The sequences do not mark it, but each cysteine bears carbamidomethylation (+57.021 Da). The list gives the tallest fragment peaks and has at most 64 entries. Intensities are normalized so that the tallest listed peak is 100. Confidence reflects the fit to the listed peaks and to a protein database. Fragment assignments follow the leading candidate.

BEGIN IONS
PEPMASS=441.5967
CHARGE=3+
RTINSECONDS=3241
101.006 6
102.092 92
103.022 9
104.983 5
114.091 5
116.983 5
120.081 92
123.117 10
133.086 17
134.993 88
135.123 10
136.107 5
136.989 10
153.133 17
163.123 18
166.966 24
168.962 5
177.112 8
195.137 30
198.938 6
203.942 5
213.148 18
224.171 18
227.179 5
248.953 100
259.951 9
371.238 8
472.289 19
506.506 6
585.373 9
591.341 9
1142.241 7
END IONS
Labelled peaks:
120.081 imm(F)
135.123 y1-H2O
136.107 y1-NH3
153.133 y1
224.171 y2
371.238 y3
472.289 y4
585.373 y5
591.341 b5
Sequence: K[+6.0201]VEDLFLTFAK[+6.0201], confident
Modifications: a heavy SILAC label on K1 and a heavy SILAC label on K11 | Calculated mass: 1321.7684 Da | Intensity explained: 28% | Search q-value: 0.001 | Protein's organism: Mus musculus | Order not shown by the fragments: K1-L5

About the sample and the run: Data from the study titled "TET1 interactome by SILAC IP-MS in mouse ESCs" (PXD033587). Sampled organism(s): Mus musculus. The study asks whether TET1 has catalytic activity-independent functions at bivalent genes in mouse embryonic stem cells by mapping its protein interactome. FLAG-tagged TET1 immunoprecipitates were compared with empty-vector immunoprecipitates by SILAC, in two label-swapped biological replicates. Sample details: material: embryonic stem cells; silac mix: Tet1 FLAG IP (light) vs empty vector IP (heavy). The digesting enzyme was trypsin. Mass spectrometer: LTQ Orbitrap Velos. Fragmentation method: HCD.